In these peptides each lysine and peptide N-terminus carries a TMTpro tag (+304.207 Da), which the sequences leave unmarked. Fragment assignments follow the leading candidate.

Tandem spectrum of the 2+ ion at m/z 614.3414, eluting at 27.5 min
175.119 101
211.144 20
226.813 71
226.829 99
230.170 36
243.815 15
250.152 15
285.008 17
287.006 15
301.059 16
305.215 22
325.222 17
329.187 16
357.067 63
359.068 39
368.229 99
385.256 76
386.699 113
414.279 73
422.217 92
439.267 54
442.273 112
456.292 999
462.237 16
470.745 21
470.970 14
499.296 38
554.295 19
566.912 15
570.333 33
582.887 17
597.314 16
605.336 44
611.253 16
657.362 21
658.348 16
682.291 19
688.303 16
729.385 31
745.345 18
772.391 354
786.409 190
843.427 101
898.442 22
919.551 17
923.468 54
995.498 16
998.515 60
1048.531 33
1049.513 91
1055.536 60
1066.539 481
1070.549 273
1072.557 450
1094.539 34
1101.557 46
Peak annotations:
456.292 y(4)
772.391 b(5)
786.409 y(8)
386.699 b(5)(2+)
442.273 b(1)
843.427 b(6)
175.119 y(1)
368.229 y(3)-NH3
422.217 b(6)(2+)
385.256 y(3)
414.279 a(1)
439.267 y(4)-NH3
605.336 prec-H2O(2+)
499.296 b(2)
570.333 b(3)
729.385 y(7)
305.215 tag ion
657.362 b(4)
470.745 b(7)(2+)
211.144 int. PL
554.295 y(5)-NH3
329.187 b(4)(2+)
658.348 y(6)
Sequence: HGASDAPLR
Match confidence: 0.99
Other candidates: none
PTMs: only the fixed ones | Formula: C46[13C]7H87N15[15N]2O16 | Calculated monoisotopic mass: 1226.6692 Da | Precursor mass error: -0.8 ppm | Matched intensity: 55% | Backbone bonds with an ion: 8 of 8 | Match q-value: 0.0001 | Measured neutral mass: 1226.668 Da

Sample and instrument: The sample was digested using trypsin. These spectra were measured on Orbitrap Fusion Lumos.